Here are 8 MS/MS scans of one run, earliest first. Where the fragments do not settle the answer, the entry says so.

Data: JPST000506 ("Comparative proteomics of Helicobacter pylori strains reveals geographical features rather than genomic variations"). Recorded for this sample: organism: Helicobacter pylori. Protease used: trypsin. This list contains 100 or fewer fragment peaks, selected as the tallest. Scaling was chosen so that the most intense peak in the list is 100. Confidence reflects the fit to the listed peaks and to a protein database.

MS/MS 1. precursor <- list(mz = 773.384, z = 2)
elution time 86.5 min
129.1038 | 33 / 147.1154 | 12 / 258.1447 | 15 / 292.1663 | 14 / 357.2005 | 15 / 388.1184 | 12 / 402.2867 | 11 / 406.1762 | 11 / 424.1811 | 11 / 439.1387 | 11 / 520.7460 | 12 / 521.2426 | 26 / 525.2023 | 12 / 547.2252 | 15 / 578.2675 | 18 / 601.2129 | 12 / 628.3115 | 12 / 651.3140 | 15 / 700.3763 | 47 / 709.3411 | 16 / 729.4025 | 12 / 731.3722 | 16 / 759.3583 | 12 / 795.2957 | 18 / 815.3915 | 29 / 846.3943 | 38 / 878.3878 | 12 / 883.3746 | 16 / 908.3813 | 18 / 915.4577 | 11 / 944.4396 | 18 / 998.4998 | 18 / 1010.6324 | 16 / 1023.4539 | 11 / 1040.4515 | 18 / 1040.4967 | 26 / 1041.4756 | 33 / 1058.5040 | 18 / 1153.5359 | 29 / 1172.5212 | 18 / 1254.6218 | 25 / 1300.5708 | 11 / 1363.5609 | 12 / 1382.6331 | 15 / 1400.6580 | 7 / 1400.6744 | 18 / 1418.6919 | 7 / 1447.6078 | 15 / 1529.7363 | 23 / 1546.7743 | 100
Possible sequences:
1. KYTIH[Carbamidomethyl]DENNQVK, 75%
Precursor neutral mass: 1544.753 Da
Ion assignments:
* 129.10 = y1-H2O
* 147.12 = y1
* 292.17 = b2
* 520.75 = y8++
* 521.24 = b8-NH3++
* 578.27 = b9-NH3++
* 700.38 = b5
* 709.34 = y11++
* 731.37 = y6
* 815.39 = b6
* 846.39 = y7
* 944.44 = b7
* 1023.45 = y8-NH3
* 1040.50 = b8-H2O
* 1041.48 = b8-NH3
* 1058.50 = b8
* 1172.52 = b9
* 1254.62 = y10
* 1300.57 = b10
* 1382.63 = b11-NH3
* 1400.66 = y11-NH3

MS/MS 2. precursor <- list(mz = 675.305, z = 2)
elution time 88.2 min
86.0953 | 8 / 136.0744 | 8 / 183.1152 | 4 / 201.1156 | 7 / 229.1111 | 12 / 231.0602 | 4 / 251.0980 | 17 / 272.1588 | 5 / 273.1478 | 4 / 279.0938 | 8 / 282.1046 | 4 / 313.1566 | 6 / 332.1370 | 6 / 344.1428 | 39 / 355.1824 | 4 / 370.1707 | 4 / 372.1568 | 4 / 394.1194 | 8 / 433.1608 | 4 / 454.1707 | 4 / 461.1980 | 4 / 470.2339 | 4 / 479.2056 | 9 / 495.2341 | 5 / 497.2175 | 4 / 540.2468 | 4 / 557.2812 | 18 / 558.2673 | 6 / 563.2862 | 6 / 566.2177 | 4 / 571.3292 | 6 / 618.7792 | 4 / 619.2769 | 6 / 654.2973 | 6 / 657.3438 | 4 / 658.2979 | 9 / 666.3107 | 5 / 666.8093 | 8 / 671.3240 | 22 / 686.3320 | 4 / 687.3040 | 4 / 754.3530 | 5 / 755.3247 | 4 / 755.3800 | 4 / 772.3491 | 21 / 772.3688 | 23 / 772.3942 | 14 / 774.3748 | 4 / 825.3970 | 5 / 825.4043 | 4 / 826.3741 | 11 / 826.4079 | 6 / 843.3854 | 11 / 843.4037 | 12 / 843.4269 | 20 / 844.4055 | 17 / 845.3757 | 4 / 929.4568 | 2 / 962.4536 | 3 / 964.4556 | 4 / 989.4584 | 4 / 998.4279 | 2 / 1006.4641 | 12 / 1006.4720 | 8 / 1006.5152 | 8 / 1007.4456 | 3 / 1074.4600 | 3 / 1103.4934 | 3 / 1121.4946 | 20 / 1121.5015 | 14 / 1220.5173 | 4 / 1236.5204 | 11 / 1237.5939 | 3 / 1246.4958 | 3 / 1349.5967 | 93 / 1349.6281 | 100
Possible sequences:
1. LDDYATNSH[Carbamidomethyl]TR, 70%
Precursor neutral mass: 1348.595 Da
Ion assignments:
* 86.10 = L/I immonium
* 136.07 = Y immonium
* 344.14 = b3
* 495.23 = y8-NH3++
* 540.25 = y4-NH3
* 557.28 = y4
* 654.30 = y5-NH3
* 666.31 = prec-H2O++
* 671.32 = y5
* 754.35 = y6-H2O
* 772.37 = y6
* 825.40 = y7-H2O
* 826.37 = y7-NH3
* 843.40 = y7
* 989.46 = y8-NH3
* 1006.47 = y8
* 1074.46 = b9
* 1103.49 = y9-H2O
* 1121.49 = y9
* 1236.52 = y10

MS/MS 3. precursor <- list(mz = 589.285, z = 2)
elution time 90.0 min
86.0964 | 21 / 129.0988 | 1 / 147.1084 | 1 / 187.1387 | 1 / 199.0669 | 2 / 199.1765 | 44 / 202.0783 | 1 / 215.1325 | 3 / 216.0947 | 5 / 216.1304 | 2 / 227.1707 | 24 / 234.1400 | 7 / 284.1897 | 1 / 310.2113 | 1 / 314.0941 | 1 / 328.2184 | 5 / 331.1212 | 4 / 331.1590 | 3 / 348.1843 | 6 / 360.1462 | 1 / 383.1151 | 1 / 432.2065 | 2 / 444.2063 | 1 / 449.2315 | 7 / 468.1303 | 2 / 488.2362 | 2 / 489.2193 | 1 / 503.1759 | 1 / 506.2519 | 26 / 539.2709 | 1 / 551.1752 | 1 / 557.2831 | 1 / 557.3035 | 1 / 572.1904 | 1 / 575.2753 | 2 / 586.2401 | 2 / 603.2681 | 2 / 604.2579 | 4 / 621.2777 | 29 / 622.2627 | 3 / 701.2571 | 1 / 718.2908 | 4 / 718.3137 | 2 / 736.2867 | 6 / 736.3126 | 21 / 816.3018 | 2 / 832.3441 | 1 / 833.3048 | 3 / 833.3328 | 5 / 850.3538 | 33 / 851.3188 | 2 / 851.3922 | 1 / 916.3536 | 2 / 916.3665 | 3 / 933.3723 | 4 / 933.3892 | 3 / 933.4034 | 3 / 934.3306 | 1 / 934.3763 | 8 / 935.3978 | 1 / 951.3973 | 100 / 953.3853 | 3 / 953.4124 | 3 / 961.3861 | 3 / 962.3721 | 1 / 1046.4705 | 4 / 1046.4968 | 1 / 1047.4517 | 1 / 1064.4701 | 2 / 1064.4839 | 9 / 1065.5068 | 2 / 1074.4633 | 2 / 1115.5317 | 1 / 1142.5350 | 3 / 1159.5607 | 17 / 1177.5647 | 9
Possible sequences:
1. LLTNDS[Formyl]GTNSK, 90%
Cleavages seen: 9 of 10
Precursor neutral mass: 1176.555 Da
Ion assignments:
* 86.10 = L/I immonium
* 199.18 = a2
* 202.08 = int(NS)
* 216.09 = int(TN)
* 216.13 = y2-H2O
* 227.17 = b2
* 234.14 = y2
* 310.21 = b3-H2O
* 328.22 = b3
* 331.12 = int(TND)
* 331.16 = y3-NH3
* 348.18 = y3
* 360.15 = y7-NH3++
* 432.21 = y4-NH3
* 444.21 = int(LTND)
* 449.23 = y4
* 488.24 = y5-H2O
* 489.22 = y5-NH3
* 506.25 = y5
* 539.27 = b5-H2O
* 557.28 = b5
* 603.27 = y6-H2O
* 604.26 = y6-NH3
* 621.28 = y6
* 718.29 = y7-H2O
* 736.31 = y7
* 832.34 = y8-H2O
* 833.33 = y8-NH3
* 850.35 = y8
* 933.39 = y9-H2O
* 934.38 = y9-NH3
* 951.40 = y9
* 1046.47 = y10-H2O
* 1047.45 = y10-NH3
* 1064.48 = y10
* 1177.56 = prec

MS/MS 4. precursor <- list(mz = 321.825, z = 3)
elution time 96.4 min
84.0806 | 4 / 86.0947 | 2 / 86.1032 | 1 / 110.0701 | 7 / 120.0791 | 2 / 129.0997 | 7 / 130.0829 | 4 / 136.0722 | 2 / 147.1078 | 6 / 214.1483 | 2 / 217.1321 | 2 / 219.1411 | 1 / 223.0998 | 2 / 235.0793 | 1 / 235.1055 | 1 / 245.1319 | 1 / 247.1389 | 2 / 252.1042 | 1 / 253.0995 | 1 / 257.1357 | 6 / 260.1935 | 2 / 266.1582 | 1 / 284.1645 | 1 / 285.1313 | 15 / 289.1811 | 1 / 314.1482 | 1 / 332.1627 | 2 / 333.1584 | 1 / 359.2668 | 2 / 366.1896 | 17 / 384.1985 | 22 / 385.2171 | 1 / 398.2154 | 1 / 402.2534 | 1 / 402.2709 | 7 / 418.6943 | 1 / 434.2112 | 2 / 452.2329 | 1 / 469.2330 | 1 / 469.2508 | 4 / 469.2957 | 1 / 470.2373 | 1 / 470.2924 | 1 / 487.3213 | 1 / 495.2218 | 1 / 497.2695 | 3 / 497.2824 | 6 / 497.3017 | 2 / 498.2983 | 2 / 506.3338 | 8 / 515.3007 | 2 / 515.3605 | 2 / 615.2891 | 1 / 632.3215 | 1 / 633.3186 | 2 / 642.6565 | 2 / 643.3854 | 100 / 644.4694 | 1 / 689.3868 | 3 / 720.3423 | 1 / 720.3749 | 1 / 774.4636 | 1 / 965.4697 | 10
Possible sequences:
1. PFSYANHK, 55%
Precursor neutral mass: 962.453 Da
Ion assignments:
* 84.08 = K-NH3 immonium
* 110.07 = H immonium
* 120.08 = F immonium
* 217.13 = a2
* 245.13 = b2
* 314.15 = b3-H2O
* 332.16 = b3
* 398.22 = y3
* 452.23 = y4-NH3
* 469.25 = y4
* 495.22 = b4
* 615.29 = y5-NH3
* 632.32 = y5

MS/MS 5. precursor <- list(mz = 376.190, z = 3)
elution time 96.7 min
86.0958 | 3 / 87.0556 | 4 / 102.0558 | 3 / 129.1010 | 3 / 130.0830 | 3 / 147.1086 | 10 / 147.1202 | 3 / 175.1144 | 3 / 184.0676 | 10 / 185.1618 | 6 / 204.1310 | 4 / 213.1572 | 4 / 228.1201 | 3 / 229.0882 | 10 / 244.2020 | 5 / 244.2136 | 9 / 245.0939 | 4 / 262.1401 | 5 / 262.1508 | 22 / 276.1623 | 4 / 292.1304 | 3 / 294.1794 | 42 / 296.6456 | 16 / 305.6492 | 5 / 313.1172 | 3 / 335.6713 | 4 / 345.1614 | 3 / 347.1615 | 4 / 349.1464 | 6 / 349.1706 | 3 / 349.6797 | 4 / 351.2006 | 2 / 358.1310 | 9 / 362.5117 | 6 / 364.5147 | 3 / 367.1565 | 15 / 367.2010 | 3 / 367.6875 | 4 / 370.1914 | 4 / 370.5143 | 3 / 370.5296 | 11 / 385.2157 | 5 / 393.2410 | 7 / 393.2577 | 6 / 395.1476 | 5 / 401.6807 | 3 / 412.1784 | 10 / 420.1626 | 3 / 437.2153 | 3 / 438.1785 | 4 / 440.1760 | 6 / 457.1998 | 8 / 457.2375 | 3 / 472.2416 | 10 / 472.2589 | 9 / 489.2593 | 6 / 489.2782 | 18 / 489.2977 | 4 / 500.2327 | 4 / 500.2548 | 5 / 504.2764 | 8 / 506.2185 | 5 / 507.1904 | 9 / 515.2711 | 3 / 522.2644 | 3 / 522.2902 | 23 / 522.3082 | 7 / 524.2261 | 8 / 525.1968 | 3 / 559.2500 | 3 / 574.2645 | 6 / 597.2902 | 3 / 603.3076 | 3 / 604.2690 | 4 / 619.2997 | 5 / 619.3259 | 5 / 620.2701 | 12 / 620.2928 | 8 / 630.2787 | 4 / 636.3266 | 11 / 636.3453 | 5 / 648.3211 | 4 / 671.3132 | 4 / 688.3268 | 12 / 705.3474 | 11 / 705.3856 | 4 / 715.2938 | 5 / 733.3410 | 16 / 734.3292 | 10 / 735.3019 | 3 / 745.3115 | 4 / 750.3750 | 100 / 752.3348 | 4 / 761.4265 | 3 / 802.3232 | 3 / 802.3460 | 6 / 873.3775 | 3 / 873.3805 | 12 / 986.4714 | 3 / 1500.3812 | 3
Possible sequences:
1. ENH[Carbamidomethyl]SINISR, 25%
2. [Carbamidomethyl]-ENHSINISR, 10%
Precursor neutral mass: 1125.548 Da
Ion assignments, assuming the first:
* 86.10 = L/I immonium
* 87.06 = N immonium
* 102.06 = a1
* 262.15 = y2
* 370.19 = prec-H2O+++
* 370.51 = prec-NH3+++
* 420.16 = b3-H2O
* 438.18 = b3
* 472.26 = y4-NH3
* 489.28 = y4
* 507.19 = b4-H2O
* 525.20 = b4
* 620.27 = b5-H2O
* 734.33 = b6-H2O
* 735.30 = b6-NH3
* 752.33 = b6

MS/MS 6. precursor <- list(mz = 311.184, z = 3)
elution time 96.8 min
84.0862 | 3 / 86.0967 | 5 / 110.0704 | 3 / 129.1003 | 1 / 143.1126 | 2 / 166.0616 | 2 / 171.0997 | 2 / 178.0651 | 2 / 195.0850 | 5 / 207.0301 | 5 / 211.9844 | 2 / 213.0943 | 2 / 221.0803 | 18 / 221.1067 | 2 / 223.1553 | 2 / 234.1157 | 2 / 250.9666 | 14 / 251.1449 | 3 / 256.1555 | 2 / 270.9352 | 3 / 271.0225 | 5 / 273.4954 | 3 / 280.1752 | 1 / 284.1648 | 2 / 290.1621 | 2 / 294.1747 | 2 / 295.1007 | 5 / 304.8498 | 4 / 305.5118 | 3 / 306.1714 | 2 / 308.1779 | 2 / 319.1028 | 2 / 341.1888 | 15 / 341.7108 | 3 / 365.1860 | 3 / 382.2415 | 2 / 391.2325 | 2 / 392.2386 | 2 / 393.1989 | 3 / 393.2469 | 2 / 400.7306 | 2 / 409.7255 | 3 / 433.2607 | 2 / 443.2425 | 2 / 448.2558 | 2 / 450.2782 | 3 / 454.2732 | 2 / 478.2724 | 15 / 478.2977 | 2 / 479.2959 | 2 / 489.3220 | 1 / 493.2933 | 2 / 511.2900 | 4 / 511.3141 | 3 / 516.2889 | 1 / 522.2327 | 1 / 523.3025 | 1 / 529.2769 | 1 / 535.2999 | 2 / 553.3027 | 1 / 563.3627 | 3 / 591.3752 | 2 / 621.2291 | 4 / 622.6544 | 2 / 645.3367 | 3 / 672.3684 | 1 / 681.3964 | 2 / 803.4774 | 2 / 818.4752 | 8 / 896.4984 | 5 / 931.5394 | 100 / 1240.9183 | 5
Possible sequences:
1. KPVGTGPFK as its M+1 isotope, 35%
Precursor neutral mass: 930.530 Da (M+1 peak)
Ion assignments:
* 304.85 = prec-H2O+++
* 382.24 = b4
* 391.23 = y3
* 448.26 = y4

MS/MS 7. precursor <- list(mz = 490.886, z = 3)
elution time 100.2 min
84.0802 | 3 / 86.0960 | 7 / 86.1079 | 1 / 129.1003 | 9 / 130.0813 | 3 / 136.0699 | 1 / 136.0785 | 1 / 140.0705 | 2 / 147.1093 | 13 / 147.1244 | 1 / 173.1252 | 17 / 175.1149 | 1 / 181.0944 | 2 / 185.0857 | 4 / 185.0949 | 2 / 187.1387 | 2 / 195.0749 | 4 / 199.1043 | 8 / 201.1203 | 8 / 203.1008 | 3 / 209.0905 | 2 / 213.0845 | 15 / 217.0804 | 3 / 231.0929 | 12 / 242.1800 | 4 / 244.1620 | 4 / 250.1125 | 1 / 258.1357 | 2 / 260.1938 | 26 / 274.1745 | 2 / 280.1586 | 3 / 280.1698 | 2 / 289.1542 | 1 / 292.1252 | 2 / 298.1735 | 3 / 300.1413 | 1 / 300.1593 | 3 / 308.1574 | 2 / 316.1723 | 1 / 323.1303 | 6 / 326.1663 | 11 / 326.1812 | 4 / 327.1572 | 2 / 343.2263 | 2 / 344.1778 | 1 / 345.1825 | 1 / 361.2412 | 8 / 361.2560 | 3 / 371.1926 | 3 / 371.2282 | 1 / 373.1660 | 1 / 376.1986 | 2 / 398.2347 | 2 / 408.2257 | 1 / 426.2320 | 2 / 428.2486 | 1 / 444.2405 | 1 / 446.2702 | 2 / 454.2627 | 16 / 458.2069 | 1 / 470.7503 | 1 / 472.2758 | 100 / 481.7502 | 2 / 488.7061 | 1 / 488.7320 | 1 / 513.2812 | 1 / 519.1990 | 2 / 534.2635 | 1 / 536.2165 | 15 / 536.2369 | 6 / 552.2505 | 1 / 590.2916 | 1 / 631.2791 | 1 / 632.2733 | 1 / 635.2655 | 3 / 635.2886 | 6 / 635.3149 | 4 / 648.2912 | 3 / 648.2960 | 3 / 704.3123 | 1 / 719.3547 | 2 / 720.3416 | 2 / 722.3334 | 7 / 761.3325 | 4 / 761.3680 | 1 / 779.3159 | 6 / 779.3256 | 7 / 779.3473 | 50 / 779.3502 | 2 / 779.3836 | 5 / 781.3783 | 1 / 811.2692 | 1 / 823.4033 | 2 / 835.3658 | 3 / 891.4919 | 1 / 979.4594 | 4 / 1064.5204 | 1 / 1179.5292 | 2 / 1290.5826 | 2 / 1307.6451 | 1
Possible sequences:
1. YQDTKDDEDLTK, 40%
Precursor neutral mass: 1469.636 Da
Ion assignments:
* 84.08 = K-NH3 immonium
* 86.10 = L/I immonium
* 129.10 = y1-H2O
* 136.08 = Y immonium
* 292.13 = b2
* 361.24 = y3
* 720.34 = y6
* 835.37 = y7
* 1064.52 = y9
* 1179.53 = y10
* 1290.58 = y11-NH3

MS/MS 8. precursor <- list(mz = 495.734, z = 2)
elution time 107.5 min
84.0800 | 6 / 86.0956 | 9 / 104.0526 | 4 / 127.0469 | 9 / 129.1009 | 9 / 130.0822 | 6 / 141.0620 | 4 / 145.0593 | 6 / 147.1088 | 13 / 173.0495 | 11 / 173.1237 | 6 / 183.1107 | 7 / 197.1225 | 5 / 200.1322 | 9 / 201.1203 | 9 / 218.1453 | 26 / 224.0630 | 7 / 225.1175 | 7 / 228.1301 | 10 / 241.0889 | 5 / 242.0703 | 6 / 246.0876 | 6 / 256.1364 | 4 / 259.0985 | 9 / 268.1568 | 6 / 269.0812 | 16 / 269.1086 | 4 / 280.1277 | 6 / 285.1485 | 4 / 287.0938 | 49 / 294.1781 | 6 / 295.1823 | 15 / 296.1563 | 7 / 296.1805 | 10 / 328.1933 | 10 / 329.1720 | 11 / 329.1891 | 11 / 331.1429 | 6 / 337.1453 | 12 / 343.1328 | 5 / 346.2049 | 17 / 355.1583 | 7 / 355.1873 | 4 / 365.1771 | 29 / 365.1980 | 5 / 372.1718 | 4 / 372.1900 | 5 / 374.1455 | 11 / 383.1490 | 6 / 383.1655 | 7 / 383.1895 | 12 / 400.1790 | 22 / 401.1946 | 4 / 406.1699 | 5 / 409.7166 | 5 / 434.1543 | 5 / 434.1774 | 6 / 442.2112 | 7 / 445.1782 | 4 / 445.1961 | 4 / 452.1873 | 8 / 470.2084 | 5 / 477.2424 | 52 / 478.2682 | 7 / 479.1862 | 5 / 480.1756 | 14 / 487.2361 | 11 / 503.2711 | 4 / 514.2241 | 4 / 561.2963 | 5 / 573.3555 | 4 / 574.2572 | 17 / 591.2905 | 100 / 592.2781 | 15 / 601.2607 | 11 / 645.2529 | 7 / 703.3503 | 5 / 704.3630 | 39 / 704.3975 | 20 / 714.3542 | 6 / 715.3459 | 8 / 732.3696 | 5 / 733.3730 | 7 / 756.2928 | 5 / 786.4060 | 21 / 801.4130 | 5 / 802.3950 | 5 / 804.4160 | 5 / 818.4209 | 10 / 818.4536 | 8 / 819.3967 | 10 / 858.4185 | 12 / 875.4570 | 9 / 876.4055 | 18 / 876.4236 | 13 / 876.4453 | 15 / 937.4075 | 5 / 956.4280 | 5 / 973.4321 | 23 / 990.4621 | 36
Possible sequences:
1. NGN[Deamidated]LNMQAK, 50%
2. N[Deamidated]GNLNMQAK, 50%
Organism: Helicobacter pylori
Precursor neutral mass: 989.453 Da
Ion assignments, assuming the first:
* 84.08 = K-NH3 immonium
* 86.10 = L/I immonium
* 104.05 = M immonium
* 129.10 = y1-H2O
* 147.11 = y1
* 201.12 = y2-NH3
* 218.15 = y2
* 259.10 = a3
* 269.08 = b3-H2O
* 287.09 = b3
* 328.19 = y3-H2O
* 331.14 = int(MQA)
* 346.20 = y3
* 374.15 = int(NMQ)
* 383.15 = b4-NH3
* 400.18 = b4
* 477.24 = y4
* 514.22 = b5
* 574.26 = y5-NH3
* 591.29 = y5
* 645.25 = b6
* 704.36 = y6
* 756.29 = b7-NH3
* 819.40 = y7
* 876.42 = y8
* 990.46 = prec